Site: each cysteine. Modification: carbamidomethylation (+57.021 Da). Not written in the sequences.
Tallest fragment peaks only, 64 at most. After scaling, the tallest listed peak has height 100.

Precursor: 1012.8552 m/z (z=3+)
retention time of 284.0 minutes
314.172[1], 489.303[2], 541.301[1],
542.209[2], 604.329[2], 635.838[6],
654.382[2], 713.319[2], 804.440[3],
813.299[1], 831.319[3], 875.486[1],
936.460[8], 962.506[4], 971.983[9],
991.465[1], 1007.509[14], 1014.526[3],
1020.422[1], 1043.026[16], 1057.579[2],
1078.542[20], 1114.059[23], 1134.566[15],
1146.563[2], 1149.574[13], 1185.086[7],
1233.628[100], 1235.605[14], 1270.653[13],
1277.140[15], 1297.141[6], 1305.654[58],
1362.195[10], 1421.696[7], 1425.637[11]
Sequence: EALLGSPAAAAAAAGISSAADAAAQAAAAGEAGRR - fairly high, 90%
PTMs: none
Calculated monoisotopic mass: 3035.5384 Da
Mass error: +1.8 ppm
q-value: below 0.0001
Protein match: Casein kinase II subunit beta (BN1205_015820, B9Q595)
Species: Toxoplasma gondii
Observed mass: 3035.544 Da
Assigned peaks: 314.172 is b3, 635.838 is y14^2, 936.460 is y21^2, 971.983 is y22^2, 1007.509 is y23^2, 1043.026 is y24^2, 1078.542 is y25^2, 1114.059 is y26^2, 1149.574 is y27^2, 1185.086 is y28^2, 1233.628 is y29^2, 1270.653 is y14, 1277.140 is y30^2, 1297.141 is y31-17^2, 1305.654 is y31^2, 1362.195 is y32^2

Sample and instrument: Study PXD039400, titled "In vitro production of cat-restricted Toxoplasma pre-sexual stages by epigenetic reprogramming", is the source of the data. The study's record names Homo sapiens and Toxoplasma gondii RH. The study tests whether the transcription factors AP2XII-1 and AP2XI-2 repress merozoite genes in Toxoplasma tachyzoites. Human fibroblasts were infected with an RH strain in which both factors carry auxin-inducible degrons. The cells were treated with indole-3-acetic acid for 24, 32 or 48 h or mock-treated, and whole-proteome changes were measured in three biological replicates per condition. The sample: strain: RH AP2XII-1 mAID / AP2XI-2 mAID; material: infected human foreskin fibroblast cells; genotype: AP2XII-1 and AP2XI-2 conditional double knockdown (auxin-inducible degron); treatment: indole-3-acetic acid (AP2 depletion); time: 48 h; medium: DMEM with 10% fetal bovine serum. Digestion: trypsin. The peptides were measured on Q Exactive HF.